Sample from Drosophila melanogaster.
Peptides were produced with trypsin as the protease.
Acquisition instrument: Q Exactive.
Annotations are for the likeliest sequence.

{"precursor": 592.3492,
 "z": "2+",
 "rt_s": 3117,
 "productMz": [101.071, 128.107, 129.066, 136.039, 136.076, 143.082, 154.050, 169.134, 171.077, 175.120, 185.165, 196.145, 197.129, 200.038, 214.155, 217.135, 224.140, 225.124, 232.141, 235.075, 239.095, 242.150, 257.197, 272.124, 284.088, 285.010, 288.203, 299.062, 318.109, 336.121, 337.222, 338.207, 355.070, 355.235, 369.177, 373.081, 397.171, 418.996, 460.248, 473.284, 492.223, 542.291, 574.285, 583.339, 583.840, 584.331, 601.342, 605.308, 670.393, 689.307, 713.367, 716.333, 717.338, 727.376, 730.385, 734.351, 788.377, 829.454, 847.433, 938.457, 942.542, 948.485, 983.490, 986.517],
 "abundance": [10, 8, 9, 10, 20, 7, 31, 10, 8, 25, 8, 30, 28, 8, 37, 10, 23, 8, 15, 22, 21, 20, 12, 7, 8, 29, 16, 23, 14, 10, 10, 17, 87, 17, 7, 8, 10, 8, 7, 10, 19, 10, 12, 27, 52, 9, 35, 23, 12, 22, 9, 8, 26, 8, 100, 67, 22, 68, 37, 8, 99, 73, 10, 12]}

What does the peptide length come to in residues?
A total of 10 residues.

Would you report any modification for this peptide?
Modifications to report: none.

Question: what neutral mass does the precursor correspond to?
1182.684 Da = 2 × (m/z − 1.00728).

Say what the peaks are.
y1 +R at 175.120, y2 +I at 288.203, y4 +NA at 473.284, y5 +Q at 601.342, y6 +E at 730.385, y7 +V at 829.454, y8 +L at 942.542, b2 +QL at 242.150, b3 +L at 355.235, b2-H2O at 224.140, b2-NH3 at 225.124, b3-H2O at 337.222, b3-NH3 at 338.207, a1 at 101.071, a2 at 214.155

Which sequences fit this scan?
QLLVEQNAIR [very likely, 90%]
Probably co-isolated: SM[Oxidation]TIEIMEGR, charge 2, m/z 591.78; its peaks: y2 at 232.141, b2 at 235.075, b3 at 336.121, y4 at 492.223, y5 at 605.308, y6 at 734.351, y7 at 847.433, y8 at 948.485